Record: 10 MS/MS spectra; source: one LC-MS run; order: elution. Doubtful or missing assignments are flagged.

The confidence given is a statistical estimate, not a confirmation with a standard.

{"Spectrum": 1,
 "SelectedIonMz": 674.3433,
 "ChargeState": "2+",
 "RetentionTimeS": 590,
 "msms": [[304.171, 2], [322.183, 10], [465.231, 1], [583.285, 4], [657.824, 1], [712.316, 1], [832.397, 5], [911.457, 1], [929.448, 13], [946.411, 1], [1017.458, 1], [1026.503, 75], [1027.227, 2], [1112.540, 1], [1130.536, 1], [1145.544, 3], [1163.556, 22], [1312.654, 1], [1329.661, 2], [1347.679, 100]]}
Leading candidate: ALHPPPTEASEAK (prob. 0.90)
Monoisotopic mass: 1346.6830 Da; Explained intensity: 93%; Order not shown by the fragments: A1-L2, P6-E11, A12-K13
Matched peaks:
832.40	y8
929.45	y9
465.23	y9++
1026.50	y10
1163.56	y11
322.18	b3
1130.54	b11
1145.54	y11-H2O
304.17	b3-H2O
1347.68	precursor

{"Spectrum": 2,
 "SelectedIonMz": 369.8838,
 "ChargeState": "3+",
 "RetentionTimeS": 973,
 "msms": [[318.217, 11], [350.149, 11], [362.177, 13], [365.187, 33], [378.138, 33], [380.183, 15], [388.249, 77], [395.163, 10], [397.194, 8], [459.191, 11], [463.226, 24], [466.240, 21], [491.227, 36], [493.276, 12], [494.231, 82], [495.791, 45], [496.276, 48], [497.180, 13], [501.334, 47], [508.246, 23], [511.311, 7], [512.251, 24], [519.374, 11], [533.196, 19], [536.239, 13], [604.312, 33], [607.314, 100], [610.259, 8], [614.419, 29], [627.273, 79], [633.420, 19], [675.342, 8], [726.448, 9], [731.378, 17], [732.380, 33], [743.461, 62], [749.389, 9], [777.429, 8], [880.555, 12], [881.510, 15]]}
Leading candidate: VQHEILAGLK (prob. 0.90)
Monoisotopic mass: 1106.6448 Da; Explained intensity: 54%; Order not shown by the fragments: V1-H3, A7-K10
Matched peaks:
388.25	y4
501.33	y5
614.42	y6
743.46	y7
365.19	b3
494.23	b4
607.31	b5
495.79	y9-H2O++
496.28	y9-NH3++
466.24	a4
395.16	internal QHE
493.28	internal HEIL
508.25	internal QHEI

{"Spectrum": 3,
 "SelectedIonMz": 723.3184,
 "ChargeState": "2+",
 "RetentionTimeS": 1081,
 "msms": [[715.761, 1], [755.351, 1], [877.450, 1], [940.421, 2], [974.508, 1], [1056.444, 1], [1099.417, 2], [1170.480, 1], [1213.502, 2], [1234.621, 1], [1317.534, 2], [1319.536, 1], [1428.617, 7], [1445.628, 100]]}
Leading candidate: KFDDADYDELSK (prob. 0.90)
Monoisotopic mass: 1444.6358 Da; Explained intensity: 5%; Order not shown by the fragments: A5-E9, L10-K12
Matched peaks:
940.42	y8
1170.48	y10
1317.53	y11
1099.42	b9

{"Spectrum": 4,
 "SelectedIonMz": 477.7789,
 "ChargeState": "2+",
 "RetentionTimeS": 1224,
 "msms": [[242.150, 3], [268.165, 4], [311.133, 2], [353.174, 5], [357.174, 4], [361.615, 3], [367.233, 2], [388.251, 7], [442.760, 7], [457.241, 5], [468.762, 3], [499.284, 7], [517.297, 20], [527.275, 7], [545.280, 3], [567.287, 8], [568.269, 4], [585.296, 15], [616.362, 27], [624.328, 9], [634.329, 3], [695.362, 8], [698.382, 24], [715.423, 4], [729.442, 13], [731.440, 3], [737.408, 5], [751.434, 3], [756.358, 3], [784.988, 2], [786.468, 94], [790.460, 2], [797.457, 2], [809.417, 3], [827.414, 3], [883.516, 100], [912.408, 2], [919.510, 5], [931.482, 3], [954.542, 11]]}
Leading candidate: APGLVEGALK (prob. 0.99)
Monoisotopic mass: 953.5546 Da; Explained intensity: 67%; Order not shown by the fragments: L9-K10
Matched peaks:
388.25	y4
517.30	y5
616.36	y6
729.44	y7
786.47	y8
883.52	y9
624.33	b7
695.36	b8
499.28	y5-H2O
268.17	internal PGL
357.17	internal VEGA
367.23	internal PGLV

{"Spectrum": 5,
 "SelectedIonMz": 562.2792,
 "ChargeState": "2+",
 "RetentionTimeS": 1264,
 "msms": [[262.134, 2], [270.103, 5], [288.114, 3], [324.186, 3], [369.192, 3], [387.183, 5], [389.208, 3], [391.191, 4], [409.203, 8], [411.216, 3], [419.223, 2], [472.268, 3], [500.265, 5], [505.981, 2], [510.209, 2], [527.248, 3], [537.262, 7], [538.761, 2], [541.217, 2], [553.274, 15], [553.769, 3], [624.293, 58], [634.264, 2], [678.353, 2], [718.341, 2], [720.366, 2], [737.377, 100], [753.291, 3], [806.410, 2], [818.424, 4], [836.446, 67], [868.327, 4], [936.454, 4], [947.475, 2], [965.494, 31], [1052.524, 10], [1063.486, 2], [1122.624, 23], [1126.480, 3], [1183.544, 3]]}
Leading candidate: ASEVLSQFDK (prob. 0.99)
Monoisotopic mass: 1122.5557 Da; Explained intensity: 80%; Order not shown by the fragments: D9-K10
Matched peaks:
262.13	y2
409.20	y3
537.26	y4
624.29	y5
737.38	y6
369.19	y6++
836.45	y7
965.49	y8
1052.52	y9
288.11	b3
387.18	b4
500.27	b5
391.19	y3-H2O
818.42	y7-H2O
947.48	y8-H2O
270.10	b3-H2O
553.27	precursor-H2O++
553.77	precursor-NH3++

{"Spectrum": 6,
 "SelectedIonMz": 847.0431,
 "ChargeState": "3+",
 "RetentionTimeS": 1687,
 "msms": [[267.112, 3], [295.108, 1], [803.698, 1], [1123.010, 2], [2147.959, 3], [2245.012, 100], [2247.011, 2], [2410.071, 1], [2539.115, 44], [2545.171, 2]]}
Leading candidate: MYPYENEEHDQEDLALNTSIK (prob. 0.60)
Matched peaks:
2147.96	y18
2245.01	y19
1123.01	y19++
295.11	b2
267.11	a2
2539.12	precursor

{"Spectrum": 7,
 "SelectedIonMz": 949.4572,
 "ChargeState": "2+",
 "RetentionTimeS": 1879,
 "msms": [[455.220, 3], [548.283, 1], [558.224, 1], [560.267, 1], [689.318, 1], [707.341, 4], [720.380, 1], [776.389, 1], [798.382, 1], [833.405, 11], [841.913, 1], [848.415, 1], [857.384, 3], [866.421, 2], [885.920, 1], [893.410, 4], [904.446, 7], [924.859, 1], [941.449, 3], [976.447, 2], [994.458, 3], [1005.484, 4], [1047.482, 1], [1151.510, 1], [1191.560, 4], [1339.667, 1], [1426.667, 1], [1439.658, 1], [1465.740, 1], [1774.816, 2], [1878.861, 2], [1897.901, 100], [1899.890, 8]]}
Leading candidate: GGTSGLSFWTAGGTASGEVR (prob. 0.90)
Monoisotopic mass: 1896.8966 Da; Explained intensity: 82%; Order not shown by the fragments: G1-T3, G5-S7, G13-R20
Matched peaks:
776.39	y8
833.41	y9
904.45	y10
1005.48	y11
1191.56	y12
798.38	y16++
841.91	y17++
560.27	b7
707.34	b8
893.41	b9
994.46	b10
455.22	b6-H2O
689.32	b8-H2O
976.45	b10-H2O
1047.48	b11-H2O
1897.90	precursor

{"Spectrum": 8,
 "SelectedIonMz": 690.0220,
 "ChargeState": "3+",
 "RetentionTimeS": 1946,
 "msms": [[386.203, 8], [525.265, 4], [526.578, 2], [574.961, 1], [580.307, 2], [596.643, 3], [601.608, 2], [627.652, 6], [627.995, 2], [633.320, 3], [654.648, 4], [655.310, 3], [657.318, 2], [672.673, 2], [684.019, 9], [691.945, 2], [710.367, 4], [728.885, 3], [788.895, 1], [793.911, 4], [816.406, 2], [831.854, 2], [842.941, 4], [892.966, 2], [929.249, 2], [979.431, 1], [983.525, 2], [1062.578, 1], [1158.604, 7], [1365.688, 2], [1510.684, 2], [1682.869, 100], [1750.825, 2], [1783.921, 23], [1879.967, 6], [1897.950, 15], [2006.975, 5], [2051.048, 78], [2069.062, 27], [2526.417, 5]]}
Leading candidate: GLNTPEANIPTHIFSLSEK (prob. 0.90)
Monoisotopic mass: 2067.0637 Da; Explained intensity: 51%; Order not shown by the fragments: G1-L2, P5-E6, A7-I9, P10-I13, F14-K19
Matched peaks:
710.37	y6
1158.60	y10
728.89	y13++
1682.87	y15
1783.92	y16
1897.95	y17
633.32	y17+++
386.20	b4
1879.97	y17-H2O
684.02	precursor-H2O+++
525.27	internal PEANI

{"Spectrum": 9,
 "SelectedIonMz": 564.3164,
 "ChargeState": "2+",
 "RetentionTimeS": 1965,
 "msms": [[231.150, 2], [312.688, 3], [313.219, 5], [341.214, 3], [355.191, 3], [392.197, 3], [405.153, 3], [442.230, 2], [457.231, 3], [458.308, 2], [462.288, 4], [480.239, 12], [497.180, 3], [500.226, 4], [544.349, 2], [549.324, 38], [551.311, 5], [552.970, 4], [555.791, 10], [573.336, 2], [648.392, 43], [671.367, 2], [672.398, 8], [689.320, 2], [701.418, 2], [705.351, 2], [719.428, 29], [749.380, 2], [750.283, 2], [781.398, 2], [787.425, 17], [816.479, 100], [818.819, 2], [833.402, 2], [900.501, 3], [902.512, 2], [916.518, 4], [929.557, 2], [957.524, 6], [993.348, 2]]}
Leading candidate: [-17.0265]-QSLPAVSTLTK (prob. 0.99)
Monoisotopic mass: 1126.6234 Da; Explained intensity: 67%; Order not shown by the fragments: Q1-S2, T8-K11
Matched peaks:
462.29	y4
549.32	y5
648.39	y6
719.43	y7
816.48	y8
929.56	y9
480.24	b5
701.42	y7-H2O
749.38	b8-H2O

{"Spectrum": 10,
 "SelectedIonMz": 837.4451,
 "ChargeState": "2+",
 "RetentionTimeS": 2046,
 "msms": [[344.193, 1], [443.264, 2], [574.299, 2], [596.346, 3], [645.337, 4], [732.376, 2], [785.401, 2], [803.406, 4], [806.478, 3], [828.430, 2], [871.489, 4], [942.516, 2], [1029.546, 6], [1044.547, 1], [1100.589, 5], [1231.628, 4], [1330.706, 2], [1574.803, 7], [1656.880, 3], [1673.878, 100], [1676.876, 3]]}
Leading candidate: VPFVMASAPEGLSLQK (prob. 0.90)
Monoisotopic mass: 1672.8858 Da; Explained intensity: 92%; Order not shown by the fragments: P2-F3, P9-K16
Matched peaks:
871.49	y8
942.52	y9
1029.55	y10
1100.59	y11
1231.63	y12
1330.71	y13
1574.80	y15
344.19	b3
443.26	b4
574.30	b5
645.34	b6
732.38	b7
803.41	b8
785.40	b8-H2O
828.43	precursor-H2O++
1673.88	precursor

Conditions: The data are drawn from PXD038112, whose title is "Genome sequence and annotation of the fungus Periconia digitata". Species: Periconia digitata. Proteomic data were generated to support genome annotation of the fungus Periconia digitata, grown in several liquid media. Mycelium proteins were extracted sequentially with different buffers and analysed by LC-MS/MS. Mycelium ground in liquid nitrogen, sequential Tris/NaCl/urea/guanidine extraction, reduction, alkylation, trypsin digestion, C18 cleanup; nanoUHPLC timsTOF Pro PASEF DDA, Aurora C18 column, 57 min gradient. Experimental condition: strain: Y3 (CNCM I-4278); material: mycelium. The protein sample was treated with trypsin for digestion. The data come from timsTOF Pro.